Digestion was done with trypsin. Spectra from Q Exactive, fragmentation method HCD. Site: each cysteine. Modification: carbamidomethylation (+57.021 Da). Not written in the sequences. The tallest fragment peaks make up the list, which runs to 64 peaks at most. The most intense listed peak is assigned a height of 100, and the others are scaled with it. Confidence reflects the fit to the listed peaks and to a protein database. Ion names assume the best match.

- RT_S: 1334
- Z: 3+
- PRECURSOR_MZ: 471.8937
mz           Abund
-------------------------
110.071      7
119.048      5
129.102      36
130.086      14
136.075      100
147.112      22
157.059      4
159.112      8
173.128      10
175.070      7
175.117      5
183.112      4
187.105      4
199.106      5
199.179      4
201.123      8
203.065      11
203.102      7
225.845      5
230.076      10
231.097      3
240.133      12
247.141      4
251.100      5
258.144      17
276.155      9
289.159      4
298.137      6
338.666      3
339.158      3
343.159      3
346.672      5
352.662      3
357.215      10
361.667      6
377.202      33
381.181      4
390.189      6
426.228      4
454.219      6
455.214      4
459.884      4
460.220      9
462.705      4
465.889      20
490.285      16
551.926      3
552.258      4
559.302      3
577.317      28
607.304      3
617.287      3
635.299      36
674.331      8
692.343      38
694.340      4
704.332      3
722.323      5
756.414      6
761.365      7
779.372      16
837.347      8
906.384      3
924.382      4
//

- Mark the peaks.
  y1 +K: 147.112
y2 +E: 276.155
y3 +T: 377.202
y4 +L: 490.285
y5 +S: 577.317
y5^2+: 289.159
y6 +D: 692.343
y6^2+: 346.672
y7 +S: 779.372
y7^2+: 390.189
b2 +KE: 258.144
b3 +V: 357.215
b5 +DY: 635.299
b6 +S: 722.323
b6^2+: 361.667
b7 +D: 837.347
b8 +S: 924.382
b8^2+: 462.705
y1-H2O: 129.102
y1-NH3: 130.086
y5-H2O: 559.302
y6-H2O: 674.331
y7-H2O: 761.365
y7-H2O^2+: 381.181
b2-H2O: 240.133
b4-H2O: 454.219
b4-NH3: 455.214
b5-H2O: 617.287
b6-H2O: 704.332
b6-H2O^2+: 352.662
b8-H2O: 906.384
a5: 607.304
a6: 694.340
prec-H2O^3+: 465.889
int SL-CO: 173.128
int SD-CO: 175.070
int SL-H2O: 183.112
int SL: 201.123
int SD: 203.065
int TE-CO: 203.102
int TE: 231.097
int YS: 251.100
imm Y: 136.075

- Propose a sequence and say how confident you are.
  KEVDYSDSLTEK
Probability correct: 99%